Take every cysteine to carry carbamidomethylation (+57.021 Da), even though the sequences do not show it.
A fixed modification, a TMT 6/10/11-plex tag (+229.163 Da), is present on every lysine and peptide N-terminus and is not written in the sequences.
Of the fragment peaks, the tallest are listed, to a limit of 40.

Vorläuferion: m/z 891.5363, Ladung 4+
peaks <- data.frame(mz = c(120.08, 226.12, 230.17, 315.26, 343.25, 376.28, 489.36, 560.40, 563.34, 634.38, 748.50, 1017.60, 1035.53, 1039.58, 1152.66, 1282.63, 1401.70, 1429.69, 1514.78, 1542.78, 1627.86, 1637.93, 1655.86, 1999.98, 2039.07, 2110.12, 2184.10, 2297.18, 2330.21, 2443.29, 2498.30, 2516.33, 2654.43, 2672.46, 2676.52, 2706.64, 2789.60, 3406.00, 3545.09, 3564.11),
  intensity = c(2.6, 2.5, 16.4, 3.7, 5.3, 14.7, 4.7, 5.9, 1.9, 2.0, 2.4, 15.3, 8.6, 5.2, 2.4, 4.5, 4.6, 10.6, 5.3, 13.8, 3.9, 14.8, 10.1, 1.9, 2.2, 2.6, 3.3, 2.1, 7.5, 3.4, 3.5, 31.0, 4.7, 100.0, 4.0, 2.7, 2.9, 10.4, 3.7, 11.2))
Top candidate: ILTGGADKNVVVFDKSSEQILATLK
Certainty: highly likely
Molecular formula: C150[13C]16H280N34[15N]4O46 | Neutral mass: 3562.116 Da | Residues whose order the peaks leave open: L2-D7, K8-Q19, L21-T23
Peak annotations:
  376.28 y1
  489.36 y2
  2706.64 y18
  343.25 b1
  2676.52 b19
  2789.60 b20
  315.26 a1
  120.08 F immonium
  230.17 intact tag

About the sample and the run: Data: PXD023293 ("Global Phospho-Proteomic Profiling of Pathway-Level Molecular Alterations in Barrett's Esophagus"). The sample originates from Homo sapiens. The sample: material: esophageal biopsy; multiplexed: Barrett's esophagus, paired adjacent normal and non-Barrett's control biopsies. Enzyme used for proteolysis: trypsin. Instrument for these spectra: Q Exactive HF-X. The peak lists were processed by MaxQuant, which moves fragments of known charge to their 1+ m/z.